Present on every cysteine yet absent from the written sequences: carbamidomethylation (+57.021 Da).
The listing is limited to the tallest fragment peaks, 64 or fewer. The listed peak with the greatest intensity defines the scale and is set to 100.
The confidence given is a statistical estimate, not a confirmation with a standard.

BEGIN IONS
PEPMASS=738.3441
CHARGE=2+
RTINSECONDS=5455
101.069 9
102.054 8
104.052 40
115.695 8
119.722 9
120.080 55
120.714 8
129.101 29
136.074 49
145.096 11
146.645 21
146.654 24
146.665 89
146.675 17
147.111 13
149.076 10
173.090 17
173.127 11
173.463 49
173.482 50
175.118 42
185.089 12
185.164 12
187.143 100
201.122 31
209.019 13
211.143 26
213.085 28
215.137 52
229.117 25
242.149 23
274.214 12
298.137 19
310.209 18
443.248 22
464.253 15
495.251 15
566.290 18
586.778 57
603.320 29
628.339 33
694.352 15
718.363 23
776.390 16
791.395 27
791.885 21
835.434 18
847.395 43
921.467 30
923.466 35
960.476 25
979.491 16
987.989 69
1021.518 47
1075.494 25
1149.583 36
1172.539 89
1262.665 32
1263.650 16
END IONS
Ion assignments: y1 +R (175.118), y4 +WLE (603.320), y5 +D (718.363), y6 +E (847.395), y7 +I (960.476), y8 +D (1075.494), y9^2 +P (586.778), b2 +AT (173.090), b10 (1172.539), a2 (145.096), imm(E) (102.054), imm(M) (104.052)
Peptide: ATMPDIEDWLER - 0.99
Formula: C64H98N16O22S; Monoisotopic mass: 1474.6762 Da; Precursor mass error: -1.7 ppm; Explained intensity: 24%; Backbone bonds with an ion: 9 of 11; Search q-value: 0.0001; Source protein: Myoferlin isoform X2 (ROHU_023931, A0A498MQ20); Residues: 1565-1576; Taxon: Labeo rohita
Probably co-isolated: TILDLVQQAANYK (2+, m/z 738.91): y1 (147.111), b2 (215.137), b4 (443.248), y4 (495.251), y5 (566.290), y6 (694.352), y8 (921.467), y10 (1149.583), y11 (1262.665)

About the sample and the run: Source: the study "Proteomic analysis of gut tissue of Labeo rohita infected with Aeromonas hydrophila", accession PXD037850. Species: Labeo rohita. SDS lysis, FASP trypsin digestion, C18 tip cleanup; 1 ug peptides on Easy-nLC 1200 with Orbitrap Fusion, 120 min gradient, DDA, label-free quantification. Conditions of this sample: material: intestine tissue; treatment: vehicle (PBS injection); time: 48 hours post infection. Enzyme: trypsin. Fragmentation by HCD; spectra measured on Orbitrap Fusion.